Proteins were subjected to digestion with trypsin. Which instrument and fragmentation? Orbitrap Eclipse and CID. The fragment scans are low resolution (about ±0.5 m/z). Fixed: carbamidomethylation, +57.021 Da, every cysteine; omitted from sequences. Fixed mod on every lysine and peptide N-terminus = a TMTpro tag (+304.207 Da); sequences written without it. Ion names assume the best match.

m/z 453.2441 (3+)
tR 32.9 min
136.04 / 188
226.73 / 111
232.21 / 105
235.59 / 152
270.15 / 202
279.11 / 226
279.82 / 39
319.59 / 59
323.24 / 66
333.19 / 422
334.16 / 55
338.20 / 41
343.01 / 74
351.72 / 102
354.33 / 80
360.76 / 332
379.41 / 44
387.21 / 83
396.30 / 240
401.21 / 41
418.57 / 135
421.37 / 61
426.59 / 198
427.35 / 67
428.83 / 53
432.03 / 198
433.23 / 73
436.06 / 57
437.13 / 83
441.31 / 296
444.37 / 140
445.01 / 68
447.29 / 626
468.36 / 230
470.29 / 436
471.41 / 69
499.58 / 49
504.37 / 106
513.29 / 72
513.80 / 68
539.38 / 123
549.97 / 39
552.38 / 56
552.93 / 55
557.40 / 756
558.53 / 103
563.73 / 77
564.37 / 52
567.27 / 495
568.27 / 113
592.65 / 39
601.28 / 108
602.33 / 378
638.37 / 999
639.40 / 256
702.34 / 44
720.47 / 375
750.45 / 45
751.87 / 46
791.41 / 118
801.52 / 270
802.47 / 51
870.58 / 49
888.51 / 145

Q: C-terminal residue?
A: Arginine (R).

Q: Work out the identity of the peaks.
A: 638.37 b3, 557.40 y5, 447.29 precursor-H2O 3+, 567.27 b2, 470.29 y4, 333.19 y3, 720.47 y6, 360.76 y6 2+, 801.52 b4, 639.40 b3 iso1, 396.30 y7 2+, 468.36 b1, 279.11 y5 2+, 270.15 y5-H2O 2+, 136.04 imm Y, 235.59 y4 2+, 888.51 b5, 539.38 a2, 791.41 y7, 568.27 b2 iso1, 226.73 y4-H2O 2+, 504.37 b6-H2O 2+, 232.21 y2, 558.53 y5 iso1, 351.72 y6-H2O 2+, 387.21 y7-H2O 2+, 513.29 b6 2+, 471.41 y4 iso1, 445.01 b5 2+, 802.47 b4 iso1, 870.58 b5-H2O, 702.34 y6-H2O, 401.21 b4 2+

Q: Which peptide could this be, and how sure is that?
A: YVAYSHTGR
Match confidence: 99%
Not ruled out: none close

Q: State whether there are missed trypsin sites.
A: None were missed.

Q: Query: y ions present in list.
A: y2, y3, y4, y5, y6 and y7.